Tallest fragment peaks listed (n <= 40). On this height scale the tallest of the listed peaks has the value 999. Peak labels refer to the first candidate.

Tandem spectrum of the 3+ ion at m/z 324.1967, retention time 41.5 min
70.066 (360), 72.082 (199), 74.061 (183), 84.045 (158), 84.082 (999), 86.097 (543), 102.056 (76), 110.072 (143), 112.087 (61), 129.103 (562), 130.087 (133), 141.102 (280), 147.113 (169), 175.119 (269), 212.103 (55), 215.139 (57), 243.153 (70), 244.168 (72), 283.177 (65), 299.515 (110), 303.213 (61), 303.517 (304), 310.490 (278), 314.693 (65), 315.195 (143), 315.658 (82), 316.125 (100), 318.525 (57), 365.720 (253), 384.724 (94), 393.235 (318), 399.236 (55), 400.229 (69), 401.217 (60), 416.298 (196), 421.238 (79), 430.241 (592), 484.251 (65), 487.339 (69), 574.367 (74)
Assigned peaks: {"147.113": "y_1", "74.061": "y_1++", "303.213": "y_2", "416.298": "y_3", "487.339": "y_4", "244.168": "y_4++", "574.367": "y_5", "393.235": "y_7++", "283.177": "b_2", "484.251": "b_4", "129.103": "y_1-H2O", "130.087": "y_1-NH3", "384.724": "y_7-NH3++", "318.525": "parent-NH3+++", "70.066": "imm(P)", "84.082": "imm(K-NH3)", "86.097": "imm(L/I)", "112.087": "imm(R-NH3)"}
Assignment: (+57.02)-KPNSALRK
Confidence: 0.50
Lower-ranked matches: K(+57.02)PNSALRK, 0.40
Observed mass: 969.568 Da

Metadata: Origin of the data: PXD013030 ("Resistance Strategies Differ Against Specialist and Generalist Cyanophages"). Sample details: organism: Synechococcus; treatment: cyanophage infection. Peptides were generated by digestion with trypsin. Recorded with HCD fragmentation (instrument: Q Exactive).